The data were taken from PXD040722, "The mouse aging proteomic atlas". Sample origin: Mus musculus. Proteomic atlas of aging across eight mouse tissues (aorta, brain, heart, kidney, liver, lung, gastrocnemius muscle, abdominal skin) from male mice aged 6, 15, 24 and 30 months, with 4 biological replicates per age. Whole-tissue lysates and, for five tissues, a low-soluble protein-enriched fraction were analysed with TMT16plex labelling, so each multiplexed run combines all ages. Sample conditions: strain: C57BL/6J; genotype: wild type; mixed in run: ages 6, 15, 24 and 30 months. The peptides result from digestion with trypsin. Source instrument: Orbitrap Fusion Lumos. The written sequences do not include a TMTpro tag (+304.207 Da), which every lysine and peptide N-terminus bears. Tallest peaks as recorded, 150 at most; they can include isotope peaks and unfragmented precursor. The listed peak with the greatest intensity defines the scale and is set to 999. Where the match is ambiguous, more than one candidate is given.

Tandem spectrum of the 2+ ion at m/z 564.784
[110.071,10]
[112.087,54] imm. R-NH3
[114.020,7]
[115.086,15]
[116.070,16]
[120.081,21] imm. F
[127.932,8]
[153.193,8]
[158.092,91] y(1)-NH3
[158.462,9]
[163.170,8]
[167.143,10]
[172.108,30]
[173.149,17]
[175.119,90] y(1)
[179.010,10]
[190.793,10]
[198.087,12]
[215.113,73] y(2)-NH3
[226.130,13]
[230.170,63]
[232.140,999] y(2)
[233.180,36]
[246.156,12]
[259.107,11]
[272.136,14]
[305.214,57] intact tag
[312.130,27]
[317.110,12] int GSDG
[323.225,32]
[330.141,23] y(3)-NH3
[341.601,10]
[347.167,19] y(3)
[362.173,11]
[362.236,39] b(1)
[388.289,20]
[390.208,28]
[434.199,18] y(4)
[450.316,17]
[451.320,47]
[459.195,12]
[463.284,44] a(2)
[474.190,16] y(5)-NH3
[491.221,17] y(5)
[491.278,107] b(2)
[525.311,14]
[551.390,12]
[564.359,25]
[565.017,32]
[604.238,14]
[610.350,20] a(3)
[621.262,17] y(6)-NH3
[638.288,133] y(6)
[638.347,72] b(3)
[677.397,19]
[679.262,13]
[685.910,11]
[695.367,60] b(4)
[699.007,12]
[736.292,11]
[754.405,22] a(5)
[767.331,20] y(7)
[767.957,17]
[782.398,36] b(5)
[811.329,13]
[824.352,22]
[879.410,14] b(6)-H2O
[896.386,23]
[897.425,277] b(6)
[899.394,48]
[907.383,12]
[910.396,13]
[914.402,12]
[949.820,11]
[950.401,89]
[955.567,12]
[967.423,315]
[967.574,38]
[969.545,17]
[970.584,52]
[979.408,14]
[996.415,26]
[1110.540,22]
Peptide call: GEFGSDGR - 99%
Molecular formula: C41[13C]7H74N12[15N]2O17
Share of listed intensity explained: 62%
Cleavages seen: 7 of 7
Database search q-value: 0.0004
Protein's organism: Mus musculus
Precursor neutral mass: 1127.553 Da
Order not fixed by the main ion series: none